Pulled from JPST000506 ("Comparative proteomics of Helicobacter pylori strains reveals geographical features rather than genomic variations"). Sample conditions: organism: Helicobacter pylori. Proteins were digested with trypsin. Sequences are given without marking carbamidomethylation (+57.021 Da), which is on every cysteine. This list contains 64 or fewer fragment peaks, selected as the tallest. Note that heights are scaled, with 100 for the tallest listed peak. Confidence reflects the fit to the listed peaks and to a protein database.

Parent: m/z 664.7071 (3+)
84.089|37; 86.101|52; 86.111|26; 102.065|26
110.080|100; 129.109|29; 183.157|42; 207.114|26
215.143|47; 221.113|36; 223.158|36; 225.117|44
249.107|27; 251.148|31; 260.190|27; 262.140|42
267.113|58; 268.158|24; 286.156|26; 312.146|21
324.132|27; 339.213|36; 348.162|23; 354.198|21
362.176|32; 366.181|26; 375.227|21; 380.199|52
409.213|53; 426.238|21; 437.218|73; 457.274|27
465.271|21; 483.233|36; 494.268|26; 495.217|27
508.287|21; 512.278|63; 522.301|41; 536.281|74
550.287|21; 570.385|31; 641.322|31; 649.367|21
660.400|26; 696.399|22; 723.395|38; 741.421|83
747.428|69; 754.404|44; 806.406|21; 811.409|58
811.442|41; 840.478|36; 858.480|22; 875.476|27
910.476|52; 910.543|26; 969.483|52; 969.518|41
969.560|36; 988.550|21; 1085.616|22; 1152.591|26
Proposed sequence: KIQSLNGVEIVGLEHLDK
ID confidence: near certain, 99%
Other possibilities: -
Monoisotopic mass: 1991.1051 Da | Precursor mass error: -2.8 ppm | Explained intensity: 29% | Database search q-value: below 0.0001 | Measured neutral mass: 1991.099 Da | Order not fixed by the main ion series: K1-S4, L5-G7, D17-K18
Fragment annotation: y2 262.14; y3 375.23; internal GLEH 437.22; b4 457.27; y4-H2O 494.27; internal EHLD 495.22; y4 512.28; y5 641.32; b7-H2O 723.40; b7 741.42; y6 754.40; y7 811.44; b8 840.48; y8 910.48; b9 969.52; y10 1152.59
Probably co-isolated: ELPLQSSIATLR (2+, m/z 664.38): y6 660.40; y7 747.43; y8 875.48; y10 1085.62